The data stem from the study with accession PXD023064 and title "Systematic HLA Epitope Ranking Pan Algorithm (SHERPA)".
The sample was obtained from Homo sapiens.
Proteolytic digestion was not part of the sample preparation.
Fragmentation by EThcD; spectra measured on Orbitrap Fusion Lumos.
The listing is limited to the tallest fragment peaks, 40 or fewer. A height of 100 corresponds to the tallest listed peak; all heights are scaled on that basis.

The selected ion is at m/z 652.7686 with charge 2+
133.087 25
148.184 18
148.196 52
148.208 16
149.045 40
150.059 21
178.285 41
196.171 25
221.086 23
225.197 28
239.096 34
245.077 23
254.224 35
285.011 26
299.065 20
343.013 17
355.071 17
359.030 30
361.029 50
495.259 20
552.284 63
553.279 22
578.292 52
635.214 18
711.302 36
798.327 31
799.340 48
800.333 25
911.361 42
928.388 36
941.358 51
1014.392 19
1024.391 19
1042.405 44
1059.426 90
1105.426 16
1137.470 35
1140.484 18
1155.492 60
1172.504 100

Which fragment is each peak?
150.059 = y1 +M, 941.358 = y9, 911.361 = b9, 1042.405 = b10 +M, 1155.492 = b11 +L, 495.259 = c5, 552.284 = c6 +G, 799.340 = c8 +C(cam)S, 928.388 = c9 +E, 1059.426 = c10 +M, 1172.504 = c11 +L, 1024.391 = b10-H2O, 1137.470 = b11-H2O, 711.302 = c7-H

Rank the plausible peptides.
1. TVYGGGC(cam)SEMLM	0.99

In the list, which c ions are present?
c5, c6, c8, c9, c10 and c11.

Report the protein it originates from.
T-complex protein 1 subunit beta (CCT2, P78371), residues 406 to 417.

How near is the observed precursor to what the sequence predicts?
The theoretical m/z is 652.7696, which gives an error of -1.6 ppm.

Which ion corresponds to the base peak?
m/z 1172.504 is labelled c11, which refers to the first 11 residues (TVYGGGCSEML), charge 1+.